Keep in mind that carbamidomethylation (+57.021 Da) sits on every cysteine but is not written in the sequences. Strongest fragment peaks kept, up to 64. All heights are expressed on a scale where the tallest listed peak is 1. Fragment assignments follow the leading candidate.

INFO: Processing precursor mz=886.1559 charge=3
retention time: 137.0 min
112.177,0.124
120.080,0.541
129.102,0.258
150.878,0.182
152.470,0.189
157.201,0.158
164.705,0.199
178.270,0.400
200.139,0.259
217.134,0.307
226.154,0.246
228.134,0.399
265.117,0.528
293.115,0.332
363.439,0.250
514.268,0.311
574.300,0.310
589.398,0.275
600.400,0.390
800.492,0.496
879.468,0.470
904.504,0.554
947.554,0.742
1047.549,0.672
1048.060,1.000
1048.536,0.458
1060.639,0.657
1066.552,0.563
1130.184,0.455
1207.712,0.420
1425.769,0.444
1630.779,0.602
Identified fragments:
120.080 → F immonium
129.102 → y1-H2O
200.139 → a2
228.134 → b2
600.400 → y5
800.492 → y7
947.554 → y8
1048.536 → b9-H2O
1060.639 → y9
1066.552 → b9
1207.712 → y10
Proposed sequence: INTNPKPWDIAAQFLFAELLNLK (fairly high)
Modified residues: none | Chemical formula: C126H194N30O33 | Error: +1.3 ppm | Matched intensity: 39% | Bond coverage: 7 of 22 | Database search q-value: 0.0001 | Observed mass: 2655.446 Da | Cleavage: one end was not made by the enzyme | Order not fixed by the main ion series: I1-N2, T3-D9, I10-Q13, A17-E18, L19-K23

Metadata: Species of origin: Staphylococcus aureus. Peptides were produced with trypsin as the protease. For these measurements the instrument was Orbitrap Fusion Lumos.